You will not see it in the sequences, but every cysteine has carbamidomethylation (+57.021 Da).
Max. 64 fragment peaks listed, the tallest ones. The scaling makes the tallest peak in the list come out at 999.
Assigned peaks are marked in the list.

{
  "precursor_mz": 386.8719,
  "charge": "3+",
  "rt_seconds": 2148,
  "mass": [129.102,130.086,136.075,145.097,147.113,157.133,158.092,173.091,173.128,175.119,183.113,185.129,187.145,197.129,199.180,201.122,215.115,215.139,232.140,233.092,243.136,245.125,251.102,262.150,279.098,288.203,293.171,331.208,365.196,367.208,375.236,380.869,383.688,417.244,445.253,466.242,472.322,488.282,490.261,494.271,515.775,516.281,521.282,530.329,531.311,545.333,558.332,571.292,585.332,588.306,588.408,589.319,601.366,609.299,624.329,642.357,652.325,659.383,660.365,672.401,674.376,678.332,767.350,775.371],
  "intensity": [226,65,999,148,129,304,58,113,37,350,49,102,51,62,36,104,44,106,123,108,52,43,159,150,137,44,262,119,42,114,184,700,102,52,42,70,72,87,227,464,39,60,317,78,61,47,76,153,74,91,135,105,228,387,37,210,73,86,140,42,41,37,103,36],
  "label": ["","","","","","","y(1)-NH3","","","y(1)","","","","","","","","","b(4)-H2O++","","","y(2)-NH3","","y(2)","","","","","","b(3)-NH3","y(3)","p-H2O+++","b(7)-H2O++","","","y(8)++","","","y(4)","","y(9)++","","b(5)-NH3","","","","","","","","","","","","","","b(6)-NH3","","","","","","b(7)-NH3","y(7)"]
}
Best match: QVRPGMDLSR - 0.99
Modified residues: none
Molecular formula: C47H83N17O15S
Calculated monoisotopic mass: 1157.5975 Da
Precursor mass error: -3.1 ppm
Intensity explained: 30%
Cleavages seen: 7 of 9
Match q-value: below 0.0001
Probable second peptide in the scan: MGPAIER, 2+, precursor 387.20. Ions: y(3) 417.244, y(4) 488.282, y(5) 585.332, y(6) 642.357

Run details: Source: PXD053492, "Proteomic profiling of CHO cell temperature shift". Biological source: Cricetulus griseus. Conditions of this sample: strain: CHO-K1 (monoclonal antibody producing); material: cells; medium: SFM-II; treatment: 37 °C (no shift). Proteolysis: trypsin. Acquisition: HCD on Orbitrap Eclipse.